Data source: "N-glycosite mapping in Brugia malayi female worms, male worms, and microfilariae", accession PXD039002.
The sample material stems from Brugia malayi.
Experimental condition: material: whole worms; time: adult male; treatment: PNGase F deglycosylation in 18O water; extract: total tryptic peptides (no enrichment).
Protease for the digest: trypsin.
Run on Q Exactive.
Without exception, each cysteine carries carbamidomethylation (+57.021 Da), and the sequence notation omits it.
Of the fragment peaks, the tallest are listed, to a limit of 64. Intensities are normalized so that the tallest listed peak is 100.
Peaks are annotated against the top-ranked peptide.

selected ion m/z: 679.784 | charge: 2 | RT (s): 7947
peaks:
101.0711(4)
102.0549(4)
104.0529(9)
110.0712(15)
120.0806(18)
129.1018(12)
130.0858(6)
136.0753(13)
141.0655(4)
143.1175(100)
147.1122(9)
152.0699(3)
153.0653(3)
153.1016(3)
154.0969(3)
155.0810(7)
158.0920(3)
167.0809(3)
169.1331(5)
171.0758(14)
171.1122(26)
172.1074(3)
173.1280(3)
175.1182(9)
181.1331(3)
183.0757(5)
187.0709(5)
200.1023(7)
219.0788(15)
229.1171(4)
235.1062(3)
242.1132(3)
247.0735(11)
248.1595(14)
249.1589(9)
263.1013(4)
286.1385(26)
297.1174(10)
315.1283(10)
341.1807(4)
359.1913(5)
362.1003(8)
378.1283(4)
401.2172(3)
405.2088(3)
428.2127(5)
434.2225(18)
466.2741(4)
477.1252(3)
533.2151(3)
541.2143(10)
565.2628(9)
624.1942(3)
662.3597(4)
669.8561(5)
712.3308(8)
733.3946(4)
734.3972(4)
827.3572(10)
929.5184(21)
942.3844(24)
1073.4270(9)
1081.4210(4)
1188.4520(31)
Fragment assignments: imm E at 102.0549, imm M at 104.0529, imm F at 120.0806, y(1)-H2O at 129.1018, y(1)-NH3 at 130.0858, a(2) at 143.1175, y(1) at 147.1122, b(2)-H2O at 153.1016, b(2) at 171.1122, int GE at 187.0709, int DM-CO at 219.0788, int ID at 229.1171, int DF-CO at 235.1062, int DM at 247.0735, y(2) at 248.1595, int DF at 263.1013, b(3) at 286.1385, y(3)-H2O at 359.1913, int DMD at 362.1003, int DDF at 378.1283, y(4) at 434.2225, int DMDD at 477.1252, y(5) at 565.2628, y(6) at 712.3308, y(7) at 827.3572, y(8) at 942.3844, y(9) at 1073.4270, y(10) at 1188.4520
Hits:
* GIDMDDFMGETK [high]
Intensity explained: 65% | From protein: Bm6061 (bma-ttr-5.3, A0A0J9Y7E7) | Protein positions: 55-66